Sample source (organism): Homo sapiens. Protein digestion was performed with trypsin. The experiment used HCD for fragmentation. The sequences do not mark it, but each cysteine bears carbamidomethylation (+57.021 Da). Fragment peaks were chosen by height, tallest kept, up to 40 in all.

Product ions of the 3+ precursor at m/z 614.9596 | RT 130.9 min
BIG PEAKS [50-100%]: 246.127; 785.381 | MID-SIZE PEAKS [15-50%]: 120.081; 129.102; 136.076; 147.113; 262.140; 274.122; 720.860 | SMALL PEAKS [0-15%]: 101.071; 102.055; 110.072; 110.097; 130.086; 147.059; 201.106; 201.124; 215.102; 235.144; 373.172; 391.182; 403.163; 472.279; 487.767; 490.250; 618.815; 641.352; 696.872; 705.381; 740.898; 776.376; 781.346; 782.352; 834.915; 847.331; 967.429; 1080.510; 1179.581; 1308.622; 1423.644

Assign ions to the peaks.
102.055 [Imm-E], 120.081 [Imm-F], 129.102 [y1-H2O], 130.086 [y1-NH3], 147.059 [a1], 147.113 [y1], 201.124 [internal SI], 246.127 [a2], 262.140 [y2], 274.122 [b2], 373.172 [y3-H2O], 391.182 [y3], 403.163 [b3], 487.767 [y9 2+], 490.250 [y4], 618.815 [y11 2+], 720.860 [y13 2+], 776.376 [y14-H2O 2+], 785.381 [y14 2+], 834.915 [y15 2+]

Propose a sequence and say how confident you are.
[+43.0058]-MVEGFFDRGASIVEDK 99%

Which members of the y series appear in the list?
y1, y2, y3, y4, y9, y11, y13, y14 and y15.

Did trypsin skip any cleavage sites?
Total missed: 1 (after R8).

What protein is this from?
Glutamate dehydrogenase 2, mitochondrial (GLUD2, P49448), residues 69 to 84 (shared; other genes: 1).